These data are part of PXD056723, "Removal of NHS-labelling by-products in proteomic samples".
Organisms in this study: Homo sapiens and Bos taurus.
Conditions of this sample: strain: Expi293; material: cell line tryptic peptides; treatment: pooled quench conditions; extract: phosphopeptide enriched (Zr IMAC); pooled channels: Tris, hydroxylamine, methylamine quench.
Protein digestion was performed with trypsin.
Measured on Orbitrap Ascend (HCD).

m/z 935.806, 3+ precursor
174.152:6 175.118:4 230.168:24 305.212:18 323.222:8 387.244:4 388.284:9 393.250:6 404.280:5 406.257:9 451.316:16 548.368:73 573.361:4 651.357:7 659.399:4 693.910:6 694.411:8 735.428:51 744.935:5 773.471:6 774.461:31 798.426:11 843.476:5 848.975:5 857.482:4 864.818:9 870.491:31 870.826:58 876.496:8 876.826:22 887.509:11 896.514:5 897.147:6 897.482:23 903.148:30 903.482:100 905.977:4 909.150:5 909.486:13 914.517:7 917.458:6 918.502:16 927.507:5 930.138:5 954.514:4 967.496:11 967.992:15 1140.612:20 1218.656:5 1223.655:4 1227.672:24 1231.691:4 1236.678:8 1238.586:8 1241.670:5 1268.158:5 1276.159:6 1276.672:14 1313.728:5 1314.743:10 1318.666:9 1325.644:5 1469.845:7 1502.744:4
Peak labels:
y1 +K[TMTpro]: 451.32
y2 +P: 548.37
y4 +PE: 774.46
y8: 1238.59
b1 +[TMTpro]-T: 406.26
b4 +SSA: 651.36
b5 +F: 798.43
b7 +VG: 954.51
b8^2 +K[TMTpro]: 693.91
y3-18: 659.40
y5-98: 843.48
y6-98: 914.52
y8-98: 1140.61
y11-98^2: 905.98
b9-98: 1469.85
b9-98^2: 735.43
b13-98^2: 967.50
parent-98^3: 903.15
parent-17^3: 930.14
whole tag: 305.21
b8^2+i: 694.41
b13-98^2+i: 967.99
Putative IDs: {"[TMTpro]-TSSAFVGK[TMTpro]T[Phospho]PEAS[Phospho]PEPK[TMTpro]": "99%"}
Molecular formula: C100[13C]21H198N22[15N]6O42P2
Bond coverage: 9 of 16
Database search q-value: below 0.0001
Protein match: 26S proteasome non-ATPase regulatory subunit 1 (PSMD1, Q99460)
Residues the ladder does not order: S2-A4, V6-G7, P10-S13, P14-E15